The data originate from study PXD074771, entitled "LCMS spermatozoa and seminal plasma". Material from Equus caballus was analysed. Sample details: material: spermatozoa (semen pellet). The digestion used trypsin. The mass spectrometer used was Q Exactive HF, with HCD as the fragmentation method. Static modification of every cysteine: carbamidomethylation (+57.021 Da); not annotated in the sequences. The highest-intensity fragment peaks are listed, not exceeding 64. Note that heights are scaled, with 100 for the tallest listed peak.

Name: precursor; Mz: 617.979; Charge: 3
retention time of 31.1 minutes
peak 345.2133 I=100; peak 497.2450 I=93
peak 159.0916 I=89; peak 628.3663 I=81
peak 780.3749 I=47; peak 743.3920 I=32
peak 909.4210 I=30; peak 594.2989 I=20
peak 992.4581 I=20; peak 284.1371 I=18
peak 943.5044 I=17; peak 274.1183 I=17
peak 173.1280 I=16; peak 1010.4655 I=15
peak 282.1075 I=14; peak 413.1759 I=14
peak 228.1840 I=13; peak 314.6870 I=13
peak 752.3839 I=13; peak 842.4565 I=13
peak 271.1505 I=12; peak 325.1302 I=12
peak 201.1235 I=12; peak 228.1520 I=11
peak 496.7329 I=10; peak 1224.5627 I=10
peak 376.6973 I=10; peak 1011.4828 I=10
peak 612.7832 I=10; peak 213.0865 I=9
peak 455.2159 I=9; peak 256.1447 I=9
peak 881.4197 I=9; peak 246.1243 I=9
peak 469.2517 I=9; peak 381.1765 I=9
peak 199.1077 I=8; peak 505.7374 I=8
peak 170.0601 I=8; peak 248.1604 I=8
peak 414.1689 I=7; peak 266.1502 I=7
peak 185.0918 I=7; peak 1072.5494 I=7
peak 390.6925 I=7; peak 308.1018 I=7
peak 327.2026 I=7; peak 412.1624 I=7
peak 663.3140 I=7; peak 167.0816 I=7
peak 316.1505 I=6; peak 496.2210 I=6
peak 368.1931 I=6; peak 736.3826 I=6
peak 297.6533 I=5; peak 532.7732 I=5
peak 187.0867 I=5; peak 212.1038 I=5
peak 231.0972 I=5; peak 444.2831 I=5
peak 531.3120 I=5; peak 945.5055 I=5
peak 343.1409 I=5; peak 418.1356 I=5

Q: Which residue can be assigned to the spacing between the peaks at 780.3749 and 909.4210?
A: Gap of 129.0461 observed, consistent with residue mass 129.0426 for glutamate (E).

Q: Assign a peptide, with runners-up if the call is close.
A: RNPEPWETVDPSVPTK (prob. 0.99)

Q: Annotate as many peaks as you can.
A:
* 248.1604 = y2+
* 345.2133 = y3+
* 444.2831 = y4+
* 531.3120 = y5+
* 628.3663 = y6+
* 314.6870 = y6++
* 743.3920 = y7+
* 842.4565 = y8+
* 943.5044 = y9+
* 1072.5494 = y10+
* 271.1505 = b2+
* 497.2450 = b4+
* 594.2989 = b5+
* 297.6533 = b5++
* 780.3749 = b6+
* 390.6925 = b6++
* 909.4210 = b7+
* 455.2159 = b7++
* 1010.4655 = b8+
* 505.7374 = b8++
* 1224.5627 = b10+
* 612.7832 = b10++
* 327.2026 = y3-H2O+
* 992.4581 = b8-H2O+
* 496.7329 = b8-H2O++
* 469.2517 = a4+
* 752.3839 = a6+
* 881.4197 = a7+
* 167.0816 = internal PS-H2O
* 173.1280 = internal TV-CO
* 185.0918 = internal PS
* 199.1077 = internal PT
* 201.1235 = internal TV
* 212.1038 = internal NP
* 213.0865 = internal DP
* 231.0972 = internal ET
* 256.1447 = internal PW-CO
* 284.1371 = internal PW
* 316.1505 = internal TVD
* 159.0916 = immonium W

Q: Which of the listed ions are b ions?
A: b2, b4, b5, b6, b7, b8 and b10.